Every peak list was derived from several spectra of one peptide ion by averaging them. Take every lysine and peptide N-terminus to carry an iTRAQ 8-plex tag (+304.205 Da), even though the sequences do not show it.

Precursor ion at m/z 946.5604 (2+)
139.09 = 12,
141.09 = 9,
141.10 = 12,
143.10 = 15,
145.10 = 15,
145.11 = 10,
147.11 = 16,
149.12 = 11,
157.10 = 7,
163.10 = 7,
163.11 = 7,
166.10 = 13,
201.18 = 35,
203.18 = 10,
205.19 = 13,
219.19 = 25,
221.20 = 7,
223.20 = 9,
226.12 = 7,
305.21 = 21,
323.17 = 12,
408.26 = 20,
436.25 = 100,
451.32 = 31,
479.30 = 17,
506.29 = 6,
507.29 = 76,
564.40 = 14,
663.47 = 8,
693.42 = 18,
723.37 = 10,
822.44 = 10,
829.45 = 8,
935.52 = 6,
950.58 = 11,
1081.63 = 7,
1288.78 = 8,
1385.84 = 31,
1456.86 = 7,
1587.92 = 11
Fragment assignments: [(451.32, "y(1)"), (564.40, "y(2)"), (663.47, "y(3)"), (950.58, "y(6)"), (1288.78, "y(9)"), (1385.84, "y(10)"), (693.42, "y(10)^2+"), (1456.86, "y(11)"), (436.25, "b(1)"), (507.29, "b(2)"), (829.45, "b(5)"), (408.26, "a(1)"), (479.30, "a(2)"), (226.12, "int(PQ)"), (323.17, "int(PPQ)"), (305.21, "whole tag")]
Best candidate: MAPPQISAEVLK, probability 0.99
Formula: C71[13C]14H146N20[15N]2O23S | Explained intensity: 58% | Cleavages seen: 8 of 11

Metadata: Sampled organism(s): Escherichia coli. The experiment used HCD for fragmentation.